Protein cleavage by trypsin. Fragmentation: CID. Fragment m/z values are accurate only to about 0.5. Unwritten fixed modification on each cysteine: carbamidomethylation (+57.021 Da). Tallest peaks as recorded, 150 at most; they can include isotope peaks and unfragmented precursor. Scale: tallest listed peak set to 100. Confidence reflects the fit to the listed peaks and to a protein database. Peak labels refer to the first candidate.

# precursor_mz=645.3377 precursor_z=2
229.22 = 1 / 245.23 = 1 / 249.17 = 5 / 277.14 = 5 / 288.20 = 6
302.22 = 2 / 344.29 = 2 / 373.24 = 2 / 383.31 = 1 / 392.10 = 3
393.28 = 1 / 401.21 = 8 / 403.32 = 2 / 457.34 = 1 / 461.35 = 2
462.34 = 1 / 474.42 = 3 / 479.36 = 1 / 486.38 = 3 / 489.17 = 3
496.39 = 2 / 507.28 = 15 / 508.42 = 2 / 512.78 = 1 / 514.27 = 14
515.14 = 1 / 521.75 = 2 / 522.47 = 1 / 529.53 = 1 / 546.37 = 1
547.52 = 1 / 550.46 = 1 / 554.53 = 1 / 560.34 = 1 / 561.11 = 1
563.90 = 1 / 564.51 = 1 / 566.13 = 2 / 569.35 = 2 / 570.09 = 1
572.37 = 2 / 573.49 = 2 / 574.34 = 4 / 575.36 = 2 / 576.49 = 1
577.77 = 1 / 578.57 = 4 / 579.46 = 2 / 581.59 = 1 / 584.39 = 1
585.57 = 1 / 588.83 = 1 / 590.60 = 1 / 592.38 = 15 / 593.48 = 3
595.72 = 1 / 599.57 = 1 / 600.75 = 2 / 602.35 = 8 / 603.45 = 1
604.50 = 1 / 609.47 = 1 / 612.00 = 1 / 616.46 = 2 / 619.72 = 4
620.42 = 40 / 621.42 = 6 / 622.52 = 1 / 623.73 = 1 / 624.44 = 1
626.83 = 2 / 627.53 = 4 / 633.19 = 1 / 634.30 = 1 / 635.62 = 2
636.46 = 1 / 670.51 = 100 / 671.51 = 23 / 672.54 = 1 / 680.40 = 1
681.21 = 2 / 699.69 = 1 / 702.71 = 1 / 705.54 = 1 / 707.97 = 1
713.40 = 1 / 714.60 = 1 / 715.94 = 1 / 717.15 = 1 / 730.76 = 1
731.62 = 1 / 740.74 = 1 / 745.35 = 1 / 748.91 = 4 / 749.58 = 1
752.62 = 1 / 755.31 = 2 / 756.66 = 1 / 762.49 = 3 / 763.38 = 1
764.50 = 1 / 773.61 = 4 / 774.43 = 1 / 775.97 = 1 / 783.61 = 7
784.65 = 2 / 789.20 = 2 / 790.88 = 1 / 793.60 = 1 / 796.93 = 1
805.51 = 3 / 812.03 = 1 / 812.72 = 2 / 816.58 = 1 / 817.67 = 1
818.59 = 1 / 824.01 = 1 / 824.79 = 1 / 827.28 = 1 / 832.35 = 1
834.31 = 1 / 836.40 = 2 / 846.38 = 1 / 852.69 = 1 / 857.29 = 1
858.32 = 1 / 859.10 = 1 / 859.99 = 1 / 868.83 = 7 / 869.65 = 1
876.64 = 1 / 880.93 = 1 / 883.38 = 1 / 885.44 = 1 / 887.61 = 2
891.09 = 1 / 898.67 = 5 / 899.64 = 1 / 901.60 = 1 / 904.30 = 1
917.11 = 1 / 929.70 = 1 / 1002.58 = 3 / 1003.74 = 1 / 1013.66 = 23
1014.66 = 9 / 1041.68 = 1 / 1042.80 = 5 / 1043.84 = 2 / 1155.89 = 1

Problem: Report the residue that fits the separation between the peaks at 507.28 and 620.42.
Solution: A difference of 113.14 is observed; it matches leucine or isoleucine (L/I), residue mass 113.08.

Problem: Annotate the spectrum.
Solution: 288.20 -> y2 +IR, 474.42 -> y4 +AD, 573.49 -> y5 +V, 670.51 -> y6 +P, 783.61 -> y7 +I, 898.67 -> y8 +D, 1013.66 -> y9 +D, 277.14 -> b2 +YL, 507.28 -> b4 +DD, 620.42 -> b5 +I, 1002.58 -> b9, 602.35 -> b5-H2O, 249.17 -> a2, 592.38 -> a5, 508.42 -> b4 isotope, 603.45 -> b5-H2O isotope, 621.42 -> b5 isotope, 671.51 -> y6 isotope, 784.65 -> y7 isotope, 899.64 -> y8 isotope, 1003.74 -> b9 isotope, 1014.66 -> y9 isotope

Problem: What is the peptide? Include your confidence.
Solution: YLDDIPVADIR (99%)

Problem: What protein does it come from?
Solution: ATP synthase subunit alpha (atpA, P37808), residues 444 to 454.

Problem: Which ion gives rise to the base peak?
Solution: The signal at m/z 670.51 is annotated y6: the last 6 residues (PVADIR), charge 1+.

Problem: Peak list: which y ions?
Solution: y2, y4, y5, y6, y7, y8 and y9.